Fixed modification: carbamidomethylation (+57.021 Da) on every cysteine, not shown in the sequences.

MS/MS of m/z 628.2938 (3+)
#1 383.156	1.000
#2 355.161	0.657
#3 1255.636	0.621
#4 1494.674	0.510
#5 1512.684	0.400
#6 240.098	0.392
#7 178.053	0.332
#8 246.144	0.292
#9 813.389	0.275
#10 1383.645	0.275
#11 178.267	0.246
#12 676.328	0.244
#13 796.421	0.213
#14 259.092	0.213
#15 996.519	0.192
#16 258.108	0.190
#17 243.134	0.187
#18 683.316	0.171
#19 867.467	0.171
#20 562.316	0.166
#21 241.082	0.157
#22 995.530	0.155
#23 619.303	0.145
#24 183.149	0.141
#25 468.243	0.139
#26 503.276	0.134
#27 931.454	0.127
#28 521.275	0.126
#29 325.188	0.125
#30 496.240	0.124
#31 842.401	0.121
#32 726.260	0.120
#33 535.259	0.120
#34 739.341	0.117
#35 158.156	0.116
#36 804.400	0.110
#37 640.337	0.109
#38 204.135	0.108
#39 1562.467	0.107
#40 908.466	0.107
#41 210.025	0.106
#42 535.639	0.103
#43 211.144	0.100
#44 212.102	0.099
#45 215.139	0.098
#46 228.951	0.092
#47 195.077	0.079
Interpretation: EQLEEEEEAK[Formyl]HNLEK
Match probability: 0.90
PTMs: formylation on K10 | Precursor mass error: +0.2 ppm | Intensity explained: 32% | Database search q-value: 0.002 | Protein match: Myosin-9 (MYH9, P35579) | Taxon: Homo sapiens | Neutral mass: 1881.860 Da | Residues whose order the peaks leave open: E1-Q2, N12-K15
Fragment ions:
| m/z | ion |
|---|---|
| 1494.674 | y12-H2O |
| 1512.684 | y12 |
| 240.098 | b2-H2O |
| 813.389 | y13++ |
| 1383.645 | y11 |
| 796.421 | y6 |
| 996.519 | y8 |
| 258.108 | b2 |
| 683.316 | y11-H2O++ |
| 867.467 | y7 |
| 241.082 | b2-NH3 |
| 503.276 | y4 |
| 640.337 | y5 |

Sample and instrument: Organism: Homo sapiens. Experimental condition: strain: human spermatogonial stem cell line; material: cell lysate immunoprecipitate; treatment: Flag-RNF187 bait (anti-Flag IP); genotype: overexpression of Flag-RNF187; medium: DMEM/F-12 with 10% FBS; extract: anti-Flag immunoprecipitation, in-gel tryptic digest. Digestion was done with trypsin. MS used: Orbitrap Fusion Lumos. Charge deconvolution was applied to those fragments whose charge was readable.